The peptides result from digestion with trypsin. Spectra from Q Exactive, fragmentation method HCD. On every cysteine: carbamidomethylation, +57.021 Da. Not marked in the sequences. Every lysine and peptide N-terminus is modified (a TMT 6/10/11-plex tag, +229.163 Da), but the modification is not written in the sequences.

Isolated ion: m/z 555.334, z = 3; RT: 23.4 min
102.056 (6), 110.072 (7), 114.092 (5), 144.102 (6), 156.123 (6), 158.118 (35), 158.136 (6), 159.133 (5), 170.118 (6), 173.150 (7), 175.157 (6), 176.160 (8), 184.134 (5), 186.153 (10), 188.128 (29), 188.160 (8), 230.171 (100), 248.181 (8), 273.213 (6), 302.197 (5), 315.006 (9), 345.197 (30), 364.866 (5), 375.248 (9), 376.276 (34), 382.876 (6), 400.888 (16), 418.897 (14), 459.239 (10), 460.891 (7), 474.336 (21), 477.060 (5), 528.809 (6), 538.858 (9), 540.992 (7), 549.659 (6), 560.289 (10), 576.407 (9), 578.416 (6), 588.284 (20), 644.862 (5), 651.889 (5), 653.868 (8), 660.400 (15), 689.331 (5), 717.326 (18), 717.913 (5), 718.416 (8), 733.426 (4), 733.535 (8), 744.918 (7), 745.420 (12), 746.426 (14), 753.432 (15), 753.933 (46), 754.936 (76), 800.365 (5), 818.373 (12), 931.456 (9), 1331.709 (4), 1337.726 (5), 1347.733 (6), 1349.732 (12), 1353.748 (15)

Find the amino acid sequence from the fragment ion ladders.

Charge 3+ and m/z 555.334 put the neutral mass of the precursor at 1662.980 Da.

From a start of one proton (1.007), the b ions read from the N-terminal end:
b1 345.197: +344.190 = D with the terminal +229.16
b2 459.239: +114.042 = N
b3 588.284: +129.045 = E
b4 717.326: +129.042 = E
b5 818.373: +101.047 = T
b6 931.456: +113.083 = L/I
Subtracting water and the last b ion from MH+: 714.52 = maybe K(+229.16) + K(+229.16)

Result: DNEETL[714.52 Da], incomplete where a mass is shown. Any L could be I.

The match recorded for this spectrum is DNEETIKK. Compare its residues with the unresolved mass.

714.52 = K(+229.16)K(+229.16) (calculated 714.516)
Total: 1662.976 Da calculated, 1662.980 Da from the precursor.

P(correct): 99%
Peaks accounted for: [(102.056, "immonium E"), (230.171, "intact tag"), (345.197, "b1"), (376.276, "y1"), (459.239, "b2"), (474.336, "y4^2"), (538.858, "y5^2"), (549.659, "prec-NH3^3"), (560.289, "a3"), (588.284, "b3"), (644.862, "b7^2"), (651.889, "y7-NH3^2"), (660.400, "y7^2"), (689.331, "a4"), (717.326, "b4"), (733.535, "y2"), (800.365, "b5-H2O"), (818.373, "b5"), (931.456, "b6")]